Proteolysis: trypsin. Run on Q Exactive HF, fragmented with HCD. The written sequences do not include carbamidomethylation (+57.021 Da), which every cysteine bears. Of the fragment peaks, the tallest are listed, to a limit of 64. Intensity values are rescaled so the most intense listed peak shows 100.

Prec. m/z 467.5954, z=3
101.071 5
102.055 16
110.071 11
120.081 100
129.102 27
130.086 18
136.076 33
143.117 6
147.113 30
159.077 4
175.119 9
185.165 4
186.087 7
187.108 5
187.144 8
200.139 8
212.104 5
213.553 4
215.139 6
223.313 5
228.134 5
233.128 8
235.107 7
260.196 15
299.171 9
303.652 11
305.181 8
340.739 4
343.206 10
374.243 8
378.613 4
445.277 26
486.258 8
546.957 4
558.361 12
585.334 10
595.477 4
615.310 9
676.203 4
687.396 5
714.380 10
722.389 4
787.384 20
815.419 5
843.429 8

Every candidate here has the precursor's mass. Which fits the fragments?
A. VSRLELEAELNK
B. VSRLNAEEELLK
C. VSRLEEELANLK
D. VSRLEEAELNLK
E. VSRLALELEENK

Best fit: C

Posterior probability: 0.99
Ion assignments: 147.113 (y1), 260.196 (y2), 374.243 (y3), 445.277 (y4), 558.361 (y5), 687.396 (y6), 187.108 (b2), 343.206 (b3), 585.334 (b5), 714.380 (b6), 843.429 (b7), 129.102 (y1-H2O), 130.086 (y1-NH3), 299.171 (LAN internal), 102.055 (E immonium)